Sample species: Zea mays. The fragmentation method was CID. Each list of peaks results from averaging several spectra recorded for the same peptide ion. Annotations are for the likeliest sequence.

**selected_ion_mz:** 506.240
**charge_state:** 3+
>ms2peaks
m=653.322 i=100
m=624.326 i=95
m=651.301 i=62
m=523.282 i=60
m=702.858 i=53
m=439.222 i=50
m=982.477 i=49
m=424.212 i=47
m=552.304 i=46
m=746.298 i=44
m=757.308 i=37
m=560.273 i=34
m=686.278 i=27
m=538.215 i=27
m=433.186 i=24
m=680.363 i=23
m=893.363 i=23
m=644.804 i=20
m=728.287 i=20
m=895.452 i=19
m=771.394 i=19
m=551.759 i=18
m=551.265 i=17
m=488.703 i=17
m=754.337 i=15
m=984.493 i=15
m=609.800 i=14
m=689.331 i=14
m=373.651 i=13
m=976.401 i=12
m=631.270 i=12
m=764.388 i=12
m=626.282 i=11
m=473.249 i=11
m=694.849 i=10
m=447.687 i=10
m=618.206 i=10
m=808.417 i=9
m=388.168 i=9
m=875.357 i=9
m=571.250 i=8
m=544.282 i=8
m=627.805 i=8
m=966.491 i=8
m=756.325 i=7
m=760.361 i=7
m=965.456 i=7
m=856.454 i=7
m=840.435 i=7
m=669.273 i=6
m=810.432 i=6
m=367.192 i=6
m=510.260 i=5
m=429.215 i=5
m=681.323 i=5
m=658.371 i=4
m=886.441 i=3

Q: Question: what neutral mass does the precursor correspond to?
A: 1515.698 Da; that is (m/z − 1.00728) times 3.

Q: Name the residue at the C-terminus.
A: Lysine, written K.

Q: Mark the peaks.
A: 367.192 = y3, 373.651 = b6++, 424.212 = y4, 429.215 = b3, 488.703 = b8-H2O++, 523.282 = y5, 624.326 = y6, 626.282 = y11++, 631.270 = b5, 686.278 = y12-NH3++, 728.287 = b6-H2O, 746.298 = b6, 771.394 = y7, 875.357 = b7-H2O, 893.363 = b7, 976.401 = b8-H2O

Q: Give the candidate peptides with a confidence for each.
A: KHYSDDFTVGGYK 99%

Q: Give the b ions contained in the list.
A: b3, b5, b6 and b7.

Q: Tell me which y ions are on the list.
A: y3, y4, y5, y6, y7 and y11.

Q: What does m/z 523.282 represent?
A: m/z 523.282 is labelled y5, which refers to the last 5 residues (VGGYK), charge 1+.